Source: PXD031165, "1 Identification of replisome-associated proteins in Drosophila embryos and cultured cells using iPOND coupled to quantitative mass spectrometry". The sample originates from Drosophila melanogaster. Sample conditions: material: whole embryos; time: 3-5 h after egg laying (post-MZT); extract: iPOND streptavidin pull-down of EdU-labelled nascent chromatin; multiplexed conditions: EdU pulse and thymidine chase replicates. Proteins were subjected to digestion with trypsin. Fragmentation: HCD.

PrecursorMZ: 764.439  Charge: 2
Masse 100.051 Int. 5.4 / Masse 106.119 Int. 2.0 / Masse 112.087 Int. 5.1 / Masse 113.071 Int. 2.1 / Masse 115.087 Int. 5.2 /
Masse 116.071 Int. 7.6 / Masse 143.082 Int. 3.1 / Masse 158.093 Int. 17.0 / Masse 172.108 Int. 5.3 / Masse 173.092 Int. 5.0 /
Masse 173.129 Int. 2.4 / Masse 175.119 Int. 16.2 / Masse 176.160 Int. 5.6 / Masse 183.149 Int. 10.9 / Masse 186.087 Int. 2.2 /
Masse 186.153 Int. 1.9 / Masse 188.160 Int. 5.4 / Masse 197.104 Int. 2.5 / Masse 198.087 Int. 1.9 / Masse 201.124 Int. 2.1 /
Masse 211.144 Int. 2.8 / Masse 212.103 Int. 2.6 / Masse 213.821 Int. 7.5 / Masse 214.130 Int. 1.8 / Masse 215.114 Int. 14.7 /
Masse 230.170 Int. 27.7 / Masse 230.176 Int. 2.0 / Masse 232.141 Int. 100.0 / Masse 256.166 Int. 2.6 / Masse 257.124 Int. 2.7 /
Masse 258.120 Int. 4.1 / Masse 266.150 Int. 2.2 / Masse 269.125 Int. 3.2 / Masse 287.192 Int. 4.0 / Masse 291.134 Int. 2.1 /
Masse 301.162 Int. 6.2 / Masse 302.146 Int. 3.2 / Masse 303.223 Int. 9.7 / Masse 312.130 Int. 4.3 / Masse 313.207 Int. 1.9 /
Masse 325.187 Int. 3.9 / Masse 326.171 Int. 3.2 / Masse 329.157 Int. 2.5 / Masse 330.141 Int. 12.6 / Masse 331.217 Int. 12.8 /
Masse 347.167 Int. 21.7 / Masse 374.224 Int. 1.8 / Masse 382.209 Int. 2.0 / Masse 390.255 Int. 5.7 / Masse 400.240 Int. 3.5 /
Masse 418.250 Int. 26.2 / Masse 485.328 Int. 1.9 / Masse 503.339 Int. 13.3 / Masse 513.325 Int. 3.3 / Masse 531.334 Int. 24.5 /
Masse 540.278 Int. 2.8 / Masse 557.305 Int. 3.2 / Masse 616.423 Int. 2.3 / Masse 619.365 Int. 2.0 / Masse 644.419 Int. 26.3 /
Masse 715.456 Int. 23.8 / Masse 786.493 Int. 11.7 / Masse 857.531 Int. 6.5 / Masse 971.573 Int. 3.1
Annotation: 175.119 [y(1) +R], 232.141 [y(2) +G], 347.167 [y(3) +N(deam)], 557.305 [y(5) +PI], 331.217 [b(1) +(tmt)-T], 418.250 [b(2) +S], 531.334 [b(3) +I], 644.419 [b(4) +L], 715.456 [b(5) +A], 786.493 [b(6) +A], 857.531 [b(7) +A], 971.573 [b(8) +N], 158.093 [y(1)-NH3], 214.130 [y(2)-H2O], 215.114 [y(2)-NH3], 329.157 [y(3)-H2O], 330.141 [y(3)-NH3], 540.278 [y(5)-NH3], 400.240 [b(2)-H2O], 513.325 [b(3)-H2O], 303.223 [a(1)], 390.255 [a(2)], 503.339 [a(3)], 616.423 [a(4)], 115.087 [internal AA-CO], 143.082 [internal AA], 173.129 [internal SI-CO], 183.149 [internal PI-CO], 186.087 [internal AN], 201.124 [internal SI], 211.144 [internal PI], 212.103 [internal NP], 256.166 [internal LAA], 257.124 [internal AAN], 325.187 [internal NPI], 326.171 [internal PIN(deam)], 112.087 [immonium R-NH3], 230.170 [intact tag]
Shortlist:
1. (tmt)-TSILAAANPIN(deam)GR [99%]
Mods: a TMT 6/10/11-plex tag on the N-terminus and deamidation on N11; Elemental formula: C63[13C]4H115N18[15N]O21; Share of listed intensity explained: 83%; Bond coverage: 11 of 12; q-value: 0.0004; Species: Drosophila melanogaster; Neutral mass: 1526.863 Da